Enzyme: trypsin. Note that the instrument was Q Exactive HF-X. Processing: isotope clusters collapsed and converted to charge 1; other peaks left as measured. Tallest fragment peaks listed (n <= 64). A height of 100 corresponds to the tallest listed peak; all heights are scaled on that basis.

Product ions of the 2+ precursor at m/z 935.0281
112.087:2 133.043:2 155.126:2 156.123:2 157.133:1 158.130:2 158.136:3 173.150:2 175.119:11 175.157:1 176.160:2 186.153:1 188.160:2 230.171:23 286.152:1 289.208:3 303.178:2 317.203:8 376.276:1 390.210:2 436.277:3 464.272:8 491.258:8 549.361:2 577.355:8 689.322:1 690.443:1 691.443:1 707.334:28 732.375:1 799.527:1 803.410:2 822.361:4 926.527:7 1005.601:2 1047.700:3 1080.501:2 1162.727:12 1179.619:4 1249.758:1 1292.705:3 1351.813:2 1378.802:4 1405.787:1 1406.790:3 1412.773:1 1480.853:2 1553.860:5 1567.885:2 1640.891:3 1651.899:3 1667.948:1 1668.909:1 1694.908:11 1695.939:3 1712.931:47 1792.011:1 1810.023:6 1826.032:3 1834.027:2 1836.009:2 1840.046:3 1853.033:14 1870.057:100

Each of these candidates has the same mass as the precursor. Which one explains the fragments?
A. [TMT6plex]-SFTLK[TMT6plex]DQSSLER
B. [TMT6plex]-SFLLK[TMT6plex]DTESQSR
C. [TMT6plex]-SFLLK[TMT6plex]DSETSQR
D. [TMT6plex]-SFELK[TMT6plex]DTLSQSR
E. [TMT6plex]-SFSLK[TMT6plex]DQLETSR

C.

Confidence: near certain
Assignments: y1 = 175.119 | y2 = 303.178 | y3 = 390.210 | y4 = 491.258 | y6 = 707.334 | y7 = 822.361 | y8 = 1179.619 | y9 = 1292.705 | y10 = 1405.787 | b1 = 317.203 | b2 = 464.272 | b3 = 577.355 | b4 = 690.443 | b5 = 1047.700 | b6 = 1162.727 | b7 = 1249.758 | b8 = 1378.802 | y2-17 = 286.152 | y6-18 = 689.322 | a1 = 289.208 | a2 = 436.277 | a3 = 549.361 | immonium R-17 = 112.087 | intact tag = 230.171